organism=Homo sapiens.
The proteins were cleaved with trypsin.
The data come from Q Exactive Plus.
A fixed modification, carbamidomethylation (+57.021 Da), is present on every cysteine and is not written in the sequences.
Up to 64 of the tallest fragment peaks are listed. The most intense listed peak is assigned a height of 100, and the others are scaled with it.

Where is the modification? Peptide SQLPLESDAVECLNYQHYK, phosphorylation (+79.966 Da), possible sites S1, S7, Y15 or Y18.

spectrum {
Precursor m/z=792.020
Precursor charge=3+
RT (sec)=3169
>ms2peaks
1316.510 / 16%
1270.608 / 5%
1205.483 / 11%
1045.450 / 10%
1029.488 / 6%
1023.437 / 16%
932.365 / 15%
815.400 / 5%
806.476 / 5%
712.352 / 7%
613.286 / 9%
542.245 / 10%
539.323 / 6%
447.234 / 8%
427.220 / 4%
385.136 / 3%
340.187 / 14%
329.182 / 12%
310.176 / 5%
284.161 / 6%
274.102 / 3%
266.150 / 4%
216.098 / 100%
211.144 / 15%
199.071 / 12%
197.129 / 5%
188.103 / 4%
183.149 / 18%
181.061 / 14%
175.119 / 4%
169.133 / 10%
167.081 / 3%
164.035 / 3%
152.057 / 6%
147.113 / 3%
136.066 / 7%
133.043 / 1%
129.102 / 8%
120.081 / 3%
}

Putting the modification on Y15 matches y2 at 310.176 and y3 at 447.234; putting it on Y18 does not. Ion(s) y7 at 1045.450 and y8 at 1205.483: match for Y15, no match for S7. Looking at b2 at 216.098, b3 at 329.182 and y16²⁺ at 1023.437, the match is with Y15, not with S1. Localized to Y15: SQLPLESDAVECLNY[+79.9663]QHYK.

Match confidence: firm
Assigned peaks:
* 147.113 = y1
* 310.176 = y2
* 447.234 = y3
* 932.365 = y6
* 1045.450 = y7
* 1205.483 = y8
* 1023.437 = y16²⁺
* 216.098 = b2
* 329.182 = b3
* 539.323 = b5
* 129.102 = y1-H2O
* 1316.510 = y9-H2O
* 199.071 = b2-NH3
* 188.103 = a2
* 183.149 = internal LP-CO
* 211.144 = internal LP
* 274.102 = internal SDA
* 340.187 = internal PLE
* 427.220 = internal PLES
* 542.245 = internal PLESD
* 613.286 = internal PLESDA
* 133.043 = imm C(cam)